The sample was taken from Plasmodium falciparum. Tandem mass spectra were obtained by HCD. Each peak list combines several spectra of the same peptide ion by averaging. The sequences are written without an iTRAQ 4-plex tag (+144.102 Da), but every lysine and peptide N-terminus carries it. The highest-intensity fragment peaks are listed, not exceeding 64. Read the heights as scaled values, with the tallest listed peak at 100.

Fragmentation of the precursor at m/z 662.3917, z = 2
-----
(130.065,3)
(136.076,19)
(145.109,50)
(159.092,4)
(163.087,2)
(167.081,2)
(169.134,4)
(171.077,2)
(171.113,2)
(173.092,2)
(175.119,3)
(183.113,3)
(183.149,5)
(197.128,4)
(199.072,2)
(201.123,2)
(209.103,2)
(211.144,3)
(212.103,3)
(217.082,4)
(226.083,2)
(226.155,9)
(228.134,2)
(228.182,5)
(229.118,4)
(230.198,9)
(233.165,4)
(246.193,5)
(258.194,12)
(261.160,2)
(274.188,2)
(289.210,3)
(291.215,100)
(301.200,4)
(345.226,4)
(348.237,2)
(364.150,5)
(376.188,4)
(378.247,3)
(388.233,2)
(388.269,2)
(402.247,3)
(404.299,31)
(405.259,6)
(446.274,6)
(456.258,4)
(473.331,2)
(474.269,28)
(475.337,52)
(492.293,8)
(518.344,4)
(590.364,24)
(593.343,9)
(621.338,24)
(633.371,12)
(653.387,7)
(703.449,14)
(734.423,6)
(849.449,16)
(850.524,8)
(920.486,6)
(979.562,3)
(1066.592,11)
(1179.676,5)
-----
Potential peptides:
1. ISEFIDAIK (prob. 99%)
Explained intensity: 76%
Cleavages seen: 8 of 8
Order taken from the database: none
Peak assignments: 291.22 = y1 | 404.30 = y2 | 475.34 = y3 | 590.36 = y4 | 703.45 = y5 | 850.52 = y6 | 979.56 = y7 | 1066.59 = y8 | 258.19 = b1 | 345.23 = b2 | 474.27 = b3 | 621.34 = b4 | 734.42 = b5 | 849.45 = b6 | 920.49 = b7 | 274.19 = y1-NH3 | 456.26 = b3-H2O | 230.20 = a1 | 446.27 = a3 | 593.34 = a4 | 653.39 = p-H2O^2+ | 199.07 = SE-H2O internal | 201.12 = ID-CO internal | 217.08 = SE internal | 229.12 = ID internal | 233.17 = FI-CO internal | 261.16 = FI internal | 364.15 = SEF internal | 376.19 = FID internal | 145.11 = tag ion